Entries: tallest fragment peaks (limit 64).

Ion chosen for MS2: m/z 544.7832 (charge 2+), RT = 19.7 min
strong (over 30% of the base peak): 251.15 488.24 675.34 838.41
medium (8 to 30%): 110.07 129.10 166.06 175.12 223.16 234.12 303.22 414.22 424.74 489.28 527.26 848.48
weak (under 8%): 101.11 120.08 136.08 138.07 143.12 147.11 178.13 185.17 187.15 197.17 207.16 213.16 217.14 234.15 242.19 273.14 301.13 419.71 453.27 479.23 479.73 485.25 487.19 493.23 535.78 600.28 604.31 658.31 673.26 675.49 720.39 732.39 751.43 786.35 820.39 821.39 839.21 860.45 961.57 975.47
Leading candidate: LHYADGEKR (very high, 99%)
Formula: C47H73N15O15
Monoisotopic mass: 1087.5411 Da
Mass error: +9.9 ppm
Matched intensity: 78%
Backbone bonds with an ion: 7 of 8
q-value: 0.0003
Termini: one end was not made by the enzyme
Fragment ions:
K immonium 101.11
H immonium 110.07
Y immonium 136.08
y1 175.12
a2 223.16
b4-H2O++ 234.12
b2 251.15
internal HY-CO 273.14
internal HY 301.13
y2 303.22
b3 414.22
y7++ 419.71
y8-H2O++ 479.23
y8-NH3++ 479.73
b4 485.25
internal HYAD 487.19
y8++ 488.24
y4 489.28
precursor-H2O++ 535.78
b5 600.28
y5 604.31
y6-NH3 658.31
y6 675.34
b7 786.35
y7-H2O 820.39
y7 838.41
y8 975.47

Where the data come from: The peptides come from proteins digested with trypsin. Fragment spectra were generated by HCD and measured on Orbitrap Exploris 480.